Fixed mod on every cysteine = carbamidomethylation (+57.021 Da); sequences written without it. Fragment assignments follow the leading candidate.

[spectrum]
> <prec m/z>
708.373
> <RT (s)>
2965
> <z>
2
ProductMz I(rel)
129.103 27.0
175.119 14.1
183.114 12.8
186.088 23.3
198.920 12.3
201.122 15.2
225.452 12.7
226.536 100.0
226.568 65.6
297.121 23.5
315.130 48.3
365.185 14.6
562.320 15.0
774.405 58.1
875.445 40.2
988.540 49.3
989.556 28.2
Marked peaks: y6 562.320; y8 +PD 774.405; y9 +T 875.445; y10 +L 988.540; b3 +EGQ 315.130; y1-18 129.103; b3-18 297.121; int(GQ) 186.088
Interpretation: EGQILTPDLGGTSK 90%
Mods: none
Matched intensity: 51%
Bonds covered: 5 of 13
Protein match: Isopropylmalate dehydrogenase-like domain-containing protein (FOMPIDRAFT_1022714, S8EHT9)
Measured neutral mass: 1414.731 Da
Order not shown by the fragments: E1-Q3, P7-D8, L9-K14

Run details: Organism of origin: Fomitopsis pinicola. Protein cleavage by trypsin. Instrument: Orbitrap Exploris 480.